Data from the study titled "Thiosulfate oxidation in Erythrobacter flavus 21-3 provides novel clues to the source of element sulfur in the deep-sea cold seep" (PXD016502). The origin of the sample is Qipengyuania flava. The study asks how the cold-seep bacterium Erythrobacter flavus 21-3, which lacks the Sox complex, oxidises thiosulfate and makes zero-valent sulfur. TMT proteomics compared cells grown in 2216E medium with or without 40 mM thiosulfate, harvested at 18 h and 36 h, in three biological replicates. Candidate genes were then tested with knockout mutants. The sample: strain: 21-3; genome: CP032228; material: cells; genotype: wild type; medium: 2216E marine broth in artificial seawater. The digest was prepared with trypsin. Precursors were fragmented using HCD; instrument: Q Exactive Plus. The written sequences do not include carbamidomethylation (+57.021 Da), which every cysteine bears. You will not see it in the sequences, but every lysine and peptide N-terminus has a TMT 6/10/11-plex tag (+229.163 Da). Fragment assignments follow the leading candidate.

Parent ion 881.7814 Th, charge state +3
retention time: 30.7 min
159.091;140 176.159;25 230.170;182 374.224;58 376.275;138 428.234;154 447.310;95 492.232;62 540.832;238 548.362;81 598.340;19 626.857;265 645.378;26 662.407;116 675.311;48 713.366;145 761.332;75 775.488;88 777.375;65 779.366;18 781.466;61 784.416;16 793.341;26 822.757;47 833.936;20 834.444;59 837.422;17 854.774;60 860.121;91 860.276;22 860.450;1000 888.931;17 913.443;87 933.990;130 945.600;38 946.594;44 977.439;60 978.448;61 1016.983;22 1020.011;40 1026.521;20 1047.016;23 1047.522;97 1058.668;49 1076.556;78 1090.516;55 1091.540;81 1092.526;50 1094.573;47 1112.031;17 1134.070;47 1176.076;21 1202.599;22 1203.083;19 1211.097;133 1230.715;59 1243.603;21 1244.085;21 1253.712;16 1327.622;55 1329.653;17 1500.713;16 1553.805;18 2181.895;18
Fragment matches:
y1	376.275
y2	447.310
y3	548.362
y4	662.407
y5	775.488
y7	945.600
y8	1058.668
y9^2	598.340
y10^2	626.857
y12	1553.805
y13^2	833.936
y15^2	933.990
y17^2	1020.011
y18^2	1076.556
y19^2	1134.070
b2	492.232
b5	777.375
b7	977.439
b8	1090.516
y4-NH3	645.378
b2-CH4SO	428.234
b5-CH4SO	713.366
b7-CH4SO	913.443
p-CH4SO^3	860.450
imm. W	159.091
cleaved tag	230.170
b7 iso1	978.448
Assignment: M[Oxidation]DLGDAEIWDGDLGLLNTAK + a sodium ion in place of a proton (+21.982 Da) (site open) - 90%